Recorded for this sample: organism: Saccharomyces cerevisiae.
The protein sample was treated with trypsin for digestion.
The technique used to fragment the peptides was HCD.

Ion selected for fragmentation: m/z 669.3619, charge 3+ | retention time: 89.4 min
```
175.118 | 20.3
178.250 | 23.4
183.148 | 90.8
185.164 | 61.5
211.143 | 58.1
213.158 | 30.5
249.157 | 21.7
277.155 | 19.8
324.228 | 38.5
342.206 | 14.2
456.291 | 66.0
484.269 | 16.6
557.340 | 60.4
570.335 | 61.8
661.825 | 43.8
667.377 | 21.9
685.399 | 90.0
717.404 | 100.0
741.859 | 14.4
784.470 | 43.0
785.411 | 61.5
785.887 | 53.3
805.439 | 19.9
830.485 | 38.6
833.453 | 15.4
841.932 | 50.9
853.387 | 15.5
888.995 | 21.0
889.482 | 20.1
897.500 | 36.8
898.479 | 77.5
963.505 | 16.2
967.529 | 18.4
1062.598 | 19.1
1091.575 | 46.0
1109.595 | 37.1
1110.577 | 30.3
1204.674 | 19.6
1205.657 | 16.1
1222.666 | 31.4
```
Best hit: PILISAAEEDHIFPANLR [90%]
Mods: none | Molecular formula: C91H144N24O27 | Mass error: +0.3 ppm | Matched intensity: 42% | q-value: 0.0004 | Neutral mass: 2005.064 Da | Stretches of unproven order: P1-I2, I4-S5, A6-D10, P14-L17
Labelled peaks:
717.404,y6
183.148,a2
898.479,y16++
570.335,y5
211.143,b2
841.932,y15++
661.825,y11-H2O++
830.485,y7
324.228,b3
175.118,y1
277.155,y5-NH3++
967.529,y8
484.269,y8++
741.859,y13++